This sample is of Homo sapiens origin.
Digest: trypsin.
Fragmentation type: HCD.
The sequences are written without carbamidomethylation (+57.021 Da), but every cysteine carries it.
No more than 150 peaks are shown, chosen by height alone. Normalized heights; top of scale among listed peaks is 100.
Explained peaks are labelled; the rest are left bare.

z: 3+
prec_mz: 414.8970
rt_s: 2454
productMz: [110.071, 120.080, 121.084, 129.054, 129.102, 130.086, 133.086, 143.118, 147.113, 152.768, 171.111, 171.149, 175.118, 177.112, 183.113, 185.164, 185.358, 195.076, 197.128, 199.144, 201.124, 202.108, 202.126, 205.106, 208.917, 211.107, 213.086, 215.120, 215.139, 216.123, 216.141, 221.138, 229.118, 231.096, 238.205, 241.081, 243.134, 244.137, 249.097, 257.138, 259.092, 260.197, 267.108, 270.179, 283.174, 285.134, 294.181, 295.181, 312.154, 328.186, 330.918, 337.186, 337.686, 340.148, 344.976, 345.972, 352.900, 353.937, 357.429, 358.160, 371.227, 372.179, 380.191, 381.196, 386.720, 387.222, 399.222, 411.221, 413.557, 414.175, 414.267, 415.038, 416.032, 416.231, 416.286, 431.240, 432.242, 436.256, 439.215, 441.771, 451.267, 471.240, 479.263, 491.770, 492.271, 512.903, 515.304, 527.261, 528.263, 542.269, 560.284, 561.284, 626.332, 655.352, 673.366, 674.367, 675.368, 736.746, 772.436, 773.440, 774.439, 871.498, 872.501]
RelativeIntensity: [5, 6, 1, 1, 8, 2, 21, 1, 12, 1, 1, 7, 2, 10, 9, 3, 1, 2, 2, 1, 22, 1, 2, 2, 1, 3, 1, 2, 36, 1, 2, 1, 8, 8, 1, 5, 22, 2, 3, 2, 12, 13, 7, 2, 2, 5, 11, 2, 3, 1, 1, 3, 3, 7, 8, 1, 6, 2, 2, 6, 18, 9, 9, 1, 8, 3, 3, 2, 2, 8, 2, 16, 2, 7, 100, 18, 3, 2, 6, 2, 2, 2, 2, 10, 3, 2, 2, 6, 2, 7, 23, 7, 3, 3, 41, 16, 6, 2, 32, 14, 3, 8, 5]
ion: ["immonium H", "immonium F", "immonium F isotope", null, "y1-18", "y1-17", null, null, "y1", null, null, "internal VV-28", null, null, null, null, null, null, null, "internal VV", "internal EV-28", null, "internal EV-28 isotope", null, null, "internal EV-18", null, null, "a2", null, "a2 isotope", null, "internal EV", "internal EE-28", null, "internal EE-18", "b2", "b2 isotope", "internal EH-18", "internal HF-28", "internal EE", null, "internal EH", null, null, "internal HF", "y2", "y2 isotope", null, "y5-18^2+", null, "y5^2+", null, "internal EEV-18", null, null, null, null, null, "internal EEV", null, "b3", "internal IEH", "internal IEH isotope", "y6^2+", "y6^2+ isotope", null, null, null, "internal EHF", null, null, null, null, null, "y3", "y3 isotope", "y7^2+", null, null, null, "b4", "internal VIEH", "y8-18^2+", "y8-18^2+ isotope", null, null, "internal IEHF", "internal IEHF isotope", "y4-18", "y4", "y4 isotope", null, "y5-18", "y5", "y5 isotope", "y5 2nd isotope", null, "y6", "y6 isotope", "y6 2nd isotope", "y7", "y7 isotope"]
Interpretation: LEEVVIEHFK - 99%
Modified residues: none
Chemical formula: C58H91N13O17
Calculated monoisotopic mass: 1241.6656 Da
Precursor mass error: +2.9 ppm